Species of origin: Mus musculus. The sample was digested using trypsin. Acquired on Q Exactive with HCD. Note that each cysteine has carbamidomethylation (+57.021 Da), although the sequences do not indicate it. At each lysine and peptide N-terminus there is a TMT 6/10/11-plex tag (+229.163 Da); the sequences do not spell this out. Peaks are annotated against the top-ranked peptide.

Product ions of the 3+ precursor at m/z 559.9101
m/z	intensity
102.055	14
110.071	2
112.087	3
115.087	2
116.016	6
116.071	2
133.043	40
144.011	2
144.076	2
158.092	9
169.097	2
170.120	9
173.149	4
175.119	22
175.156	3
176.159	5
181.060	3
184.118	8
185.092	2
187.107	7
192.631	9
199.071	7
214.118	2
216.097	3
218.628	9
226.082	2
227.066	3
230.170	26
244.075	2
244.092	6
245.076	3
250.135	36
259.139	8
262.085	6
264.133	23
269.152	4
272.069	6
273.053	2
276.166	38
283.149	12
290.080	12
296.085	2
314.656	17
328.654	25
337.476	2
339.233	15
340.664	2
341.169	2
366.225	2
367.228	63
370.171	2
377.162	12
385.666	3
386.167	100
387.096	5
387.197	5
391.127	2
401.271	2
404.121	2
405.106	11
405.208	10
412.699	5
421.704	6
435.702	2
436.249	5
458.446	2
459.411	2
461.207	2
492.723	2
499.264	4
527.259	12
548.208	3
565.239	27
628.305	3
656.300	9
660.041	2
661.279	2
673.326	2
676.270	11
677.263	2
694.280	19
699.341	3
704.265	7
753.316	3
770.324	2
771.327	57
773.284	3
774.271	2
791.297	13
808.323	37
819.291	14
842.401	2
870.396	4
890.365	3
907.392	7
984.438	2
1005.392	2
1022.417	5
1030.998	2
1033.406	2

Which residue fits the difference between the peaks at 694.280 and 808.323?
The observed gap, 114.043, agrees with the residue mass of asparagine (N), 114.043.

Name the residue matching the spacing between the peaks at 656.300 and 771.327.
Gap of 115.027 observed, consistent with residue mass 115.027 for aspartate (D).

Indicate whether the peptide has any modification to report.
None to report.

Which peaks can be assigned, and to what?
- 175.119: y1
- 276.166: y2
- 405.208: y3
- 565.239: y4
- 694.280: y5
- 808.323: y6
- 907.392: y7
- 1022.417: y8
- 367.228: b1
- 184.118: b1++
- 527.259: b2
- 264.133: b2++
- 656.300: b3
- 328.654: b3++
- 771.327: b4
- 386.167: b4++
- 870.396: b5
- 435.702: b5++
- 984.438: b6
- 492.723: b6++
- 158.092: y1-NH3
- 259.139: y2-NH3
- 387.197: y3-H2O
- 548.208: y4-NH3
- 676.270: y5-H2O
- 791.297: y6-NH3
- 890.365: y7-NH3
- 1005.392: y8-NH3
- 753.316: b4-H2O
- 377.162: b4-H2O++
- 339.233: a1
- 499.264: a2
- 628.305: a3
- 842.401: a5
- 214.118: internal-VN
- 216.097: internal-NE-CO
- 226.082: internal-NE-H2O
- 227.066: internal-ED-H2O
- 244.092: internal-NE
- 245.076: internal-ED
- 262.085: internal-CE-CO
- 272.069: internal-CE-H2O
- 290.080: internal-CE
- 387.096: internal-CED-H2O
- 391.127: internal-CET
- 404.121: internal-NEC
- 405.106: internal-CED
- 102.055: imm E
- 110.071: imm H
- 112.087: imm R-NH3
- 133.043: imm C(cam)
- 230.170: intact tag

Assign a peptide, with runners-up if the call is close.
* HCEDVNECETR, probability 99%

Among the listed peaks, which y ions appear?
y1, y2, y3, y4, y5, y6, y7 and y8.